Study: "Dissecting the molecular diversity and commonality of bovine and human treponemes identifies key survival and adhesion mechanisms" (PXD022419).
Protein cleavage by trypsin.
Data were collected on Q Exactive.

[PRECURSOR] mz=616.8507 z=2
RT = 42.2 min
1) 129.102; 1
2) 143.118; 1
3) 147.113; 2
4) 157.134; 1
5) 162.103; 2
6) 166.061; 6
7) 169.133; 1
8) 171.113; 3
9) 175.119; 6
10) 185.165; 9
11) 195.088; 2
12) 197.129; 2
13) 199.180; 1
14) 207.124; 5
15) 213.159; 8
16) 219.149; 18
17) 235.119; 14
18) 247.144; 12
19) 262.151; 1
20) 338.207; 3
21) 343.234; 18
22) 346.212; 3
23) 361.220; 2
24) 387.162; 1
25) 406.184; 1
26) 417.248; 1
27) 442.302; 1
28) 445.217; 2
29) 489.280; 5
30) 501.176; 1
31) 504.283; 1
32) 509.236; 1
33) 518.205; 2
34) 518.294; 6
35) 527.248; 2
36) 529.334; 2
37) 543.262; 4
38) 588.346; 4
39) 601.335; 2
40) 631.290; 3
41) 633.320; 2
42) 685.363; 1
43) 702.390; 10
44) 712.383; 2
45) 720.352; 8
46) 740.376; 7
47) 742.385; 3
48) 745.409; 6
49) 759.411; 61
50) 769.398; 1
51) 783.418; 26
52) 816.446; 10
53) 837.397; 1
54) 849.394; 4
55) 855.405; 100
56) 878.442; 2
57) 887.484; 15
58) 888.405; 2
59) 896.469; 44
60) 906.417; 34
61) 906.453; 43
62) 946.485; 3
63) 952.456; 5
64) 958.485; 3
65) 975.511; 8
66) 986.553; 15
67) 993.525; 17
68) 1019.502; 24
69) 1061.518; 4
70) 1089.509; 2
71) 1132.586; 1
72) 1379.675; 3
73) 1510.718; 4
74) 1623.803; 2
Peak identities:
* 129.102 = y1-H2O
* 147.113 = y1
* 219.149 = a2
* 247.144 = b2
* 343.234 = y3
* 346.212 = b3
* 417.248 = b4
* 442.302 = y4
* 529.334 = y5
* 745.409 = y7
* 816.446 = y8
* 887.484 = y9
* 986.553 = y10
Ranked matches:
#1 FVVAASESVPVK [very strong, 99%]
Modified residues: none | Formula: C57H93N13O17 | Theoretical neutral mass: 1231.6812 Da | Precursor mass error: +4.5 ppm | Order not shown by the fragments: F1-V2, S6-E7, P10-V11
Likely also present: VLIGESDTLER (2+), giving y1 175.119, b2 213.159, y4 518.294, y5 633.320, y6 720.352, y7 849.394, y8 906.417, y9 1019.502, y10 1132.586